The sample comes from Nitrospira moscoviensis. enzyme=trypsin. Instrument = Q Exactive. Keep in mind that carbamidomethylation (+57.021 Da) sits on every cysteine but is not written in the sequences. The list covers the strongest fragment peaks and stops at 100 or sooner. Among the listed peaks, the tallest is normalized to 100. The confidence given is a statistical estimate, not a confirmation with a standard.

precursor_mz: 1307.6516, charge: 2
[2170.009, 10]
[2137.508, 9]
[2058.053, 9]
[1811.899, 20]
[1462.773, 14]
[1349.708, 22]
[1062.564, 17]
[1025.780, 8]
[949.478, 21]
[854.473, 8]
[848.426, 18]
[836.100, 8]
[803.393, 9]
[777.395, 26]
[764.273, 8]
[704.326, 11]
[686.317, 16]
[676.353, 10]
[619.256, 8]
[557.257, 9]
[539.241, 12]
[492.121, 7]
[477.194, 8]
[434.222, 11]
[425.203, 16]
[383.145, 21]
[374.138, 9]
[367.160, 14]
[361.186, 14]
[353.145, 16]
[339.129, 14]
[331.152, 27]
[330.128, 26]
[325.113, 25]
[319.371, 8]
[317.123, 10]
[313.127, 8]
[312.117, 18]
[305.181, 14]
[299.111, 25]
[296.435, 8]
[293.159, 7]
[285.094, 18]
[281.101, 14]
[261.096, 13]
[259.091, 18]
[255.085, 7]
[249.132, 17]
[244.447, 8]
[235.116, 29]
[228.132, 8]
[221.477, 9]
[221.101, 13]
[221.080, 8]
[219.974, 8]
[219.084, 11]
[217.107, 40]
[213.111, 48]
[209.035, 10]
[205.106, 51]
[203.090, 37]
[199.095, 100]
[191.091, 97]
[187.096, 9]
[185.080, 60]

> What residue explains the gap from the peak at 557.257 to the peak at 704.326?
Measured gap 147.069 versus residue mass 147.068: a match to phenylalanine (F).

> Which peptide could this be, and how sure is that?
EEALNFVADYLSSLITATEIESAK 0.99

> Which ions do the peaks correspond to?
y7 at 777.395, b3 at 330.128, y13 at 1349.708, y9 at 949.478, y17 at 1811.899, y8 at 848.426, b2 at 259.091, b3-H2O at 312.117, y10 at 1062.564, b4-H2O at 425.203, b6-H2O at 686.317, int(NFV) at 361.186, y3 at 305.181, b5-H2O at 539.241, b6 at 704.326, y4 at 434.222, y6 at 676.353, b5 at 557.257, b7 at 803.393, y19 at 2058.053

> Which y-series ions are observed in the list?
y3, y4, y6, y7, y8, y9, y10, y13, y17 and y19.

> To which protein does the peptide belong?
Uncharacterized protein (NITMOv2_0252, A0A0K2G6U1), residues 96 to 119.

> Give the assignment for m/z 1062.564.
The ion observed at m/z 1062.564 is y10. It represents the last 10 residues (ITATEIESAK), charge 1+.

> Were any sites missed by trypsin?
No missed sites.